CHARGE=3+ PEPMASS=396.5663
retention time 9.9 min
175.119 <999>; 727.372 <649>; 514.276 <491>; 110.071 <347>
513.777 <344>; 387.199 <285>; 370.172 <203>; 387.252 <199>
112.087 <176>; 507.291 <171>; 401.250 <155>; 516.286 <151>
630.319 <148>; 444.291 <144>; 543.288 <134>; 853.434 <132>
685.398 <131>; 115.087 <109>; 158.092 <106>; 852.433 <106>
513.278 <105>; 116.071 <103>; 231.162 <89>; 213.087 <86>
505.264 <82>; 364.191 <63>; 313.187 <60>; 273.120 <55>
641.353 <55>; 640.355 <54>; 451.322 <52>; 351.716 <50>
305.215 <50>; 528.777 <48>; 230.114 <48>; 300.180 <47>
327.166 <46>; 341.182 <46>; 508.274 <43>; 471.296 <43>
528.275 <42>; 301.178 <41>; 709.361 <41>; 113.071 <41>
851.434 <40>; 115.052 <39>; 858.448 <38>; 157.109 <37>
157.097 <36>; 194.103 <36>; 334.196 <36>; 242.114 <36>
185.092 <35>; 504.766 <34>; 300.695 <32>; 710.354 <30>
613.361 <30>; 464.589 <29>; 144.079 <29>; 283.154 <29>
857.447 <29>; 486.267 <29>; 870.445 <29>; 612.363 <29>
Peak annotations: 175.119 [y1 +R] | 387.199 [y3 +PD] | 194.103 [y3++] | 486.267 [y4 +V] | 543.288 [y5 +G] | 630.319 [y6 +S] | 727.372 [y7 +P] | 364.191 [y7++] | 231.162 [b1++ +[+304.2071]-R] | 351.716 [b4++ +PSG] | 401.250 [b5++ +V] | 507.291 [b7++ +PD] | 157.109 [y1-H2O] | 158.092 [y1-NH3] | 273.120 [y2-NH3] | 370.172 [y3-NH3] | 709.361 [y7-H2O] | 710.354 [y7-NH3] | 685.398 [b4-NH3] | 157.097 [internal GV] | 185.092 [internal PS] | 213.087 [internal PD] | 242.114 [internal PSG] | 341.182 [internal PSGV] | 112.087 [immonium R-NH3] | 305.215 [intact tag]
Top hit: [+304.2071]-RPSGVPDR, confident, 99%
Modifications: a TMTpro tag on the N-terminus
Formula: C44[13C]7H87N15[15N]2O15
Monoisotopic mass: 1186.6743 Da
Precursor mass error: +2.3 ppm
Share of listed intensity explained: 54%
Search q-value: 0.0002

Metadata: The material is from Homo sapiens. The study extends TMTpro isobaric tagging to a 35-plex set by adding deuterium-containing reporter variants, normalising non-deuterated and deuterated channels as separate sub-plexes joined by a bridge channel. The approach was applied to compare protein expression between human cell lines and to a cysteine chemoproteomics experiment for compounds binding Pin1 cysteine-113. Sample conditions: material: cells. The protease used was trypsin. Precursors were fragmented using HCD.